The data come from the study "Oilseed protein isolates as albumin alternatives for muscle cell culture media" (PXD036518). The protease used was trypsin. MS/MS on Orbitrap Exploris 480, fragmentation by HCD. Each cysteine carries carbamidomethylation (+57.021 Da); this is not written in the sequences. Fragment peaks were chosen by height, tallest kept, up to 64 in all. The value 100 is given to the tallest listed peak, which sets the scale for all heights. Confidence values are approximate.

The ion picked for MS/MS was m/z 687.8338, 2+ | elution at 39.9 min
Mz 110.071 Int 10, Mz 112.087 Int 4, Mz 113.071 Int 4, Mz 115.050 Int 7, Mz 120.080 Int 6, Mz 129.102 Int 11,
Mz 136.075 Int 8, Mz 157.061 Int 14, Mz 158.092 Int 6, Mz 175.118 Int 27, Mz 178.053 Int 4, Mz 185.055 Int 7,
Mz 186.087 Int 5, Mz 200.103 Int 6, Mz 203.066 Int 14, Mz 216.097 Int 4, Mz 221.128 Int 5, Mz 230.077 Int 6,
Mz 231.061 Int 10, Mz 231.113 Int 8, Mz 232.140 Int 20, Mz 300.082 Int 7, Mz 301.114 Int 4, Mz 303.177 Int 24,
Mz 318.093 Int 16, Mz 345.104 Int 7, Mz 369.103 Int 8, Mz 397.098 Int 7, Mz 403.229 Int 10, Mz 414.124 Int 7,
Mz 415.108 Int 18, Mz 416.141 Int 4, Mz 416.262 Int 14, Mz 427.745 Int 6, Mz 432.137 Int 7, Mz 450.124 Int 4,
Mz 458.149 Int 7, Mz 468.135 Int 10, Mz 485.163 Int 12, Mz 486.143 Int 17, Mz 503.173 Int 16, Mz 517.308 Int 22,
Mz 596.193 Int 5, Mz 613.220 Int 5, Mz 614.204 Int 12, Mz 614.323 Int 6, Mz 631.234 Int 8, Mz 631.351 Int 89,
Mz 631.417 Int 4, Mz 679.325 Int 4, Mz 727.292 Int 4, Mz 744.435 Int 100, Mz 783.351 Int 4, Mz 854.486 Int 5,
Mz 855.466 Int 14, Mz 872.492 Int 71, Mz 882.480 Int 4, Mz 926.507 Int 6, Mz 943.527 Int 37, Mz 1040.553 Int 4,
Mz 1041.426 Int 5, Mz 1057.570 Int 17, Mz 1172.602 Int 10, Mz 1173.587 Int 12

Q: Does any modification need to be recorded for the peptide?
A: Yes. On the peptide: deamidation on N2.

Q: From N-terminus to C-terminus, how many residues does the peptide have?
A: 13 amino acid residues.

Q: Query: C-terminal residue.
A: It is arginine (R).

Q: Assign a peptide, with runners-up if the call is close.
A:
  SN[Deamidated]DNAQINTLAGR - 0.98

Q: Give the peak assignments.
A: 744.435 [y7], 631.351 [y6], 872.492 [y8], 943.527 [y9], 175.118 [y1], 303.177 [y3], 517.308 [y5], 232.140 [y2], 415.108 [b4-NH3], 486.143 [b5-NH3], 1057.570 [y10], 318.093 [b3], 503.173 [b5], 855.466 [y8-NH3], 416.262 [y4], 203.066 [b2], 485.163 [b5-H2O], 614.204 [b6-NH3], 231.061 [int N[Deamidated]D], 1172.602 [y11], 631.234 [b6], 432.137 [b4], 300.082 [b3-H2O], 185.055 [b2-H2O], 414.124 [b4-H2O], 345.104 [int N[Deamidated]DN], 926.507 [y9-NH3], 614.323 [y6-NH3], 230.077 [int DN], 158.092 [y1-NH3], 200.103 [int AQ], 427.745 [y8-H2O 2+], 186.087 [int NA], 613.220 [b6-H2O], 854.486 [y8-H2O], 216.097 [int NT], 301.114 [int DNA], 1040.553 [y10-NH3], 112.087 [R-NH3 immonium], 416.141 [int N[Deamidated]DNA], 727.292 [b7-NH3], 679.325 [prec-NH3 2+]

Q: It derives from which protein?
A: Cruciferin CRU4 (CRU4, P33522, Brassica napus), residues 402 to 414; it is shared, with other genes numbering 5.